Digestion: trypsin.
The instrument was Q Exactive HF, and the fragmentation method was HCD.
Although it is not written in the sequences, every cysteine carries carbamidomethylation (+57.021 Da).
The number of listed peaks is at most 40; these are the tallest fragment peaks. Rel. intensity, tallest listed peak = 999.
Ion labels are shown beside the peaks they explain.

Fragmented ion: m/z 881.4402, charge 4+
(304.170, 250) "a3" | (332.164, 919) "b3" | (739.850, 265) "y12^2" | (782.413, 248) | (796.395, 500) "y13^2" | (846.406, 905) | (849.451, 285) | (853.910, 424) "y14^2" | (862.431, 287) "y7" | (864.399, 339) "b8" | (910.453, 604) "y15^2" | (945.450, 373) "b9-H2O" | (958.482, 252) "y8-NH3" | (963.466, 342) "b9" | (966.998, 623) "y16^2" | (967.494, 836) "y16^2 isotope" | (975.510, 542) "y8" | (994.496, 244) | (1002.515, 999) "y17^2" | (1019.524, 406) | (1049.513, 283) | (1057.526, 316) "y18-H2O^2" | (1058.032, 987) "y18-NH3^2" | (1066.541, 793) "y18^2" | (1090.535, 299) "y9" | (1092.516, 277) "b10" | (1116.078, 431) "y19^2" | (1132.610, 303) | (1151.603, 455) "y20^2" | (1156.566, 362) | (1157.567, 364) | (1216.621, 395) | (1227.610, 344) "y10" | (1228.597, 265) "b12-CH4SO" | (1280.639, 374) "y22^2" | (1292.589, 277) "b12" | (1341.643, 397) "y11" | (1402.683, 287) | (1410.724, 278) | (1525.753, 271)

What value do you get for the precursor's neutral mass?
3521.732 Da, i.e. (m/z − 1.00728) × 4.

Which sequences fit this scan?
1. M(+15.99)ALIQM(+15.99)GSVEEAVQALIDLHNHDLGENHHLR (confidence 99%)

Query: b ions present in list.
b3, b8, b9, b10 and b12.

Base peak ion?
m/z 1002.515 is labelled y17^2, which refers to the last 17 residues (ALIDLHNHDLGENHHLR), charge 2+.

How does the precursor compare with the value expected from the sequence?
The m/z should be 881.4359 in theory, so the error is +4.9 ppm.